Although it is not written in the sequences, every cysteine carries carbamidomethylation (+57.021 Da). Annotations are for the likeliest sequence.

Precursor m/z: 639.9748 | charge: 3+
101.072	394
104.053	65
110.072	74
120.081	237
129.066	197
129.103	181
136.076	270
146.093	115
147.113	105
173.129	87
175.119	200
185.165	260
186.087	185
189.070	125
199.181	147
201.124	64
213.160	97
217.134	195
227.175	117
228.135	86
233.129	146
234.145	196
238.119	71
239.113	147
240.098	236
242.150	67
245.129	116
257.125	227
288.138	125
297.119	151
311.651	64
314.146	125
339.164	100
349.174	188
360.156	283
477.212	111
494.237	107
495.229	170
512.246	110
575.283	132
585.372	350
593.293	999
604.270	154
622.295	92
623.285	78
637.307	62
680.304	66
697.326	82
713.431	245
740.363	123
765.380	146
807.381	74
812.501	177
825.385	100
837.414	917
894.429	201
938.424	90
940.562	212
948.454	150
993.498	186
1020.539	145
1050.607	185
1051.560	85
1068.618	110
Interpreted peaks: 147.11 is y1, 234.15 is y2, 349.17 is y3, 593.29 is y5, 740.36 is y6, 837.41 is y7, 257.13 is b2, 314.15 is b3, 512.25 is b5, 697.33 is b7, 825.39 is b8, 129.10 is y1-H2O, 575.28 is y5-H2O, 948.45 is y8-NH3, 239.11 is b2-H2O, 240.10 is b2-NH3, 297.12 is b3-NH3, 494.24 is b5-H2O, 622.30 is b6-H2O, 623.29 is b6-NH3, 680.30 is b7-NH3, 807.38 is b8-H2O, 101.07 is a1, 186.09 is internal QG, 217.13 is internal PF-CO, 245.13 is internal PF, 360.16 is internal PFD, 120.08 is F immonium
Interpretation: QQGPTQGQQQPFPFDSK (firm, 99%)
Monoisotopic mass: 1916.9017 Da
Backbone bonds with an ion: 11 of 16
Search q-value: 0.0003
Protein match: C2 NT-type domain-containing protein (Tb08.28F14.160, Q57W90)
Species: Trypanosoma brucei

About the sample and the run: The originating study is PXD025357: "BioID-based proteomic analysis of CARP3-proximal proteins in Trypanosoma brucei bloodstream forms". The sample was prepared from Trypanosoma brucei. Experimental condition: material: cells; time: bloodstream form. Protease: trypsin. Spectra from Q Exactive. Where isotope peaks gave a fragment's charge, it was converted to its singly charged m/z.